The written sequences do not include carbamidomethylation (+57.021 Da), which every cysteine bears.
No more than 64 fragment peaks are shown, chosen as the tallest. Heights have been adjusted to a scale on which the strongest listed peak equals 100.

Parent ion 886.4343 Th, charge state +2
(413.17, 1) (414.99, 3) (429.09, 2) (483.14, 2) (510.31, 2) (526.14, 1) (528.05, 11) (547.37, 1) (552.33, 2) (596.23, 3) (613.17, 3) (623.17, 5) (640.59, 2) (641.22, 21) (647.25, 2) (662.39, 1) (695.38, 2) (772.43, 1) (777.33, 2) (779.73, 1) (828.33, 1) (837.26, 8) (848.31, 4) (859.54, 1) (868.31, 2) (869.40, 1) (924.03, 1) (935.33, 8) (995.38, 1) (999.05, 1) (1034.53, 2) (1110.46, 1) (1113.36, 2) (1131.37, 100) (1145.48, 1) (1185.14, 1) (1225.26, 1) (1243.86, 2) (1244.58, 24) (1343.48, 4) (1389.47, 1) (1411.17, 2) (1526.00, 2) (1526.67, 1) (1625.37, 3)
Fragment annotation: 414.99: y4-NH3+; 429.09: b4+; 528.05: b5+; 613.17: a6+; 623.17: b6-H2O+; 641.22: b6+; 777.33: y7+; 837.26: b8+; 848.31: y8+; 935.33: y9+; 1034.53: y10+; 1131.37: y11+; 1244.58: y12+; 1343.48: y13+
Best candidate: LDAEVLPVSADDDADVK, very strong, 99%
PTMs: none
Mass error: +1.0 ppm
Protein: Pyruvate kinase (OsJ_02894, B9EYF5)
Protein's organism: Oryza sativa

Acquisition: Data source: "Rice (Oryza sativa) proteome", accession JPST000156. Organism(s): Oryza sativa. The sample: material: undifferentiated cultured cells; extract: tryptic digest; fraction: SCX fraction 1. Digestion was done with trypsin. Which instrument? LTQ Orbitrap. Expect fragment mass errors of up to 0.5 m/z.